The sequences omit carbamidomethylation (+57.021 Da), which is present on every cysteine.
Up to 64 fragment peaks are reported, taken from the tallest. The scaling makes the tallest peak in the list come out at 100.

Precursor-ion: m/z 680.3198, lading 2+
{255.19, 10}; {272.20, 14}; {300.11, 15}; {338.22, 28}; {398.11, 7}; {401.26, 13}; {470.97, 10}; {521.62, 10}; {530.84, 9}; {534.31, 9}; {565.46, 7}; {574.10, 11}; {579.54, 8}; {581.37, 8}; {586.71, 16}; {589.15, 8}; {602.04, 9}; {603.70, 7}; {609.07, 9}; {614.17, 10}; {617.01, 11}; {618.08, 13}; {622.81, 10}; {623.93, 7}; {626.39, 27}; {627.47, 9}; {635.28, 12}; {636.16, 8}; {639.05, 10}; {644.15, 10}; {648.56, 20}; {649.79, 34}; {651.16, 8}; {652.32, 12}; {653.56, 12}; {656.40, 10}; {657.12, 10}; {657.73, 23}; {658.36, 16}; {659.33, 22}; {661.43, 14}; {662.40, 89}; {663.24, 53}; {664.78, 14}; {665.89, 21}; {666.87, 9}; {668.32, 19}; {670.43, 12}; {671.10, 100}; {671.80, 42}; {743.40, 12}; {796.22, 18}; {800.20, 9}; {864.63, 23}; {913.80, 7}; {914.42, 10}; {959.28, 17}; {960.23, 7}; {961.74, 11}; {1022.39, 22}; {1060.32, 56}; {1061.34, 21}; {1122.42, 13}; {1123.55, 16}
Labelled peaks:
- y2, 338.22
- y4, 581.37
- y6, 796.22
- y7, 959.28
- y8, 1060.32
- y8 2+, 530.84
- b2, 300.11
- b3, 401.26
- b8, 1022.39
- precursor-H2O 2+, 671.10
- y7 isotope, 960.23
- y8 isotope, 1061.34
Putative peptide: WLTYNTQDYR
Probability: 98%
Chemical formula: C62H86N16O19
Share of listed intensity explained: 28%
Bonds covered: 5 of 9
Protein's organism: Vibrio cholerae
Neutral mass: 1358.625 Da
Residues whose order the peaks leave open: W1-L2, N5-T6, Q7-D8, Y9-R10

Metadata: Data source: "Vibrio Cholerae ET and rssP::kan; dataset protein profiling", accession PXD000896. The biological material was derived from Vibrio cholerae. Conditions of this sample: strain: N16961 (El Tor O1); material: culture supernatant; genotype: wild type; medium: LB broth; fraction: gel segment 10. Proteins were cut into peptides with trypsin. Analysis was carried out on LTQ Orbitrap Velos. Fragments were measured at unit resolution, so match them within 0.5 m/z.